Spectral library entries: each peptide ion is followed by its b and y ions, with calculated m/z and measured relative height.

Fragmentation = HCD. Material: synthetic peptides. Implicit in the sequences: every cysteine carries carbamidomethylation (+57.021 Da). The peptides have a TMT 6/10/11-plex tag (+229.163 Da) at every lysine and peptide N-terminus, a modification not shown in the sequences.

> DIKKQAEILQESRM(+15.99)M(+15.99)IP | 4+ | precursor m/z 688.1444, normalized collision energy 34
	116.071 / 86 y1
	229.155 / 7 y2
	345.197 / 21 b1
	434.290 / 7 b5+++
	457.969 / 10 b6+++
	500.983 / 100 b7+++
	538.678 / 72 b8+++
	576.373 / 83 b9+++
	619.059 / 52 b10+++
	662.073 / 48 b11+++
	691.084 / 10 b12+++
	743.117 / 14 b13+++
	750.971 / 24 b7++
	766.359 / 7 y6
	792.129 / 10 b14+++
	802.460 / 7 y16+++
	807.513 / 21 b8++
	841.141 / 21 b15+++
	864.055 / 10 b9++
	878.836 / 10 b16+++
	992.606 / 7 b11++
	1023.460 / 7 y8

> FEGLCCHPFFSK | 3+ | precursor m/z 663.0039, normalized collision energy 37
	376.276 / 18 y1
	377.239 / 7 b1
	427.752 / 10 y5++
	463.308 / 42 y2
	496.282 / 2 y6++
	506.281 / 12 b2
	563.303 / 21 b3
	567.257 / 11 b7++
	610.376 / 66 y3
	676.387 / 38 b4
	689.318 / 5 b9++
	741.365 / 2 y10++
	757.445 / 41 y4
	762.852 / 2 b10++
	805.886 / 2 y11++
	806.368 / 1 b11++
	836.417 / 38 b5
	854.497 / 100 y5
	991.556 / 2 y6
	996.448 / 45 b6
	1133.507 / 13 b7

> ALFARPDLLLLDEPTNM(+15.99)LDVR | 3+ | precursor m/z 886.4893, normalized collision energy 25
	175.119 / 8 y1
	274.187 / 100 y2
	301.207 / 4 b1
	389.214 / 2 y3
	394.753 / 10 b5++
	414.291 / 3 b2
	481.242 / 8 y8++
	500.793 / 63 b7++
	502.298 / 1 y4
	557.335 / 7 b8++
	561.360 / 1 b3
	613.877 / 10 b9++
	670.419 / 17 b10++
	726.961 / 22 b11++
	763.377 / 1 y6
	784.474 / 90 b12++
	788.498 / 1 b5
	848.995 / 42 b13++
	948.046 / 3 b15++
	961.477 / 18 y8
	1000.578 / 1 b7
	1005.067 / 2 b16++
	1049.054 / 1 y18++
	1078.585 / 2 b17++
	1090.520 / 22 y9
	1122.588 / 2 y19++
	1135.127 / 1 b18++
	1179.130 / 2 y20++
	1192.640 / 41 b19++
	1205.547 / 7 y10
	1242.174 / 2 b20++
	1431.715 / 2 y12
	1657.883 / 5 y14

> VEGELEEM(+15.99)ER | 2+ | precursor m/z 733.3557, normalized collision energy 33
	175.119 / 100 y1
	329.239 / 67 b1
	458.281 / 67 b2
	644.345 / 100 b4
	757.429 / 67 b5
	886.472 / 100 b6
	1015.515 / 100 b7

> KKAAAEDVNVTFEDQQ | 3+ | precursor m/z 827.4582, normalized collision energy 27
	147.076 / 36 y1
	275.135 / 14 y2
	390.162 / 12 y3
	519.205 / 5 y4
	643.924 / 8 b6++
	666.273 / 9 y5
	701.437 / 35 b7++
	750.971 / 25 b8++
	767.321 / 7 y6
	807.993 / 68 b9++
	857.527 / 100 b10++
	908.051 / 78 b11++
	981.585 / 27 b12++
	1046.106 / 57 b13++
	1103.620 / 55 b14++
	1167.649 / 26 b15++

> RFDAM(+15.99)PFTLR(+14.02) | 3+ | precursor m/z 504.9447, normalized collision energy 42
	189.135 / 33 y1
	193.639 / 9 b1++
	267.173 / 2 b2++
	302.219 / 7 y2
	324.197 / 9 y5++
	324.687 / 100 b3++
	360.206 / 12 b4++
	386.271 / 2 b1
	403.266 / 12 y3
	433.723 / 6 b5++
	482.250 / 1 b6++
	550.335 / 14 y4
	647.388 / 26 y5
	719.404 / 3 b4

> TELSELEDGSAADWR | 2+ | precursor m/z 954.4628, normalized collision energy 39
	175.119 / 13 y1
	331.218 / 8 b1
	361.198 / 100 y2
	460.260 / 20 b2
	476.225 / 1 y3
	573.345 / 9 b3
	660.377 / 7 b4
	762.353 / 19 y7
	789.419 / 13 b5
	877.380 / 2 y8
	902.503 / 5 b6
	1006.422 / 1 y9
	1031.546 / 3 b7
	1119.506 / 2 y10
	1146.573 / 5 b8
	1335.581 / 2 y12
	1547.727 / 2 b13

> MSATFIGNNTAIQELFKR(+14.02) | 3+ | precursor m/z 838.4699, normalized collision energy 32
	189.135 / 93 y1
	361.211 / 67 b1
	403.776 / 54 y4++
	448.243 / 34 b2
	519.280 / 44 b3
	532.327 / 28 y6++
	588.869 / 11 y7++
	620.328 / 64 b4
	624.387 / 17 y8++
	693.461 / 19 y3
	731.933 / 15 y10++
	767.396 / 100 b5
	806.545 / 23 y4
	817.465 / 87 y12++
	874.007 / 34 y13++
	880.480 / 91 b6
	935.588 / 29 y5
	947.541 / 19 y14++
	998.065 / 31 y15++
	1033.583 / 18 y16++
	1051.544 / 23 b8
	1063.646 / 61 y6
	1077.099 / 32 y17++
	1165.587 / 19 b9
	1176.730 / 30 y7
	1247.767 / 25 y8
	1337.672 / 18 b11
	1450.756 / 12 b12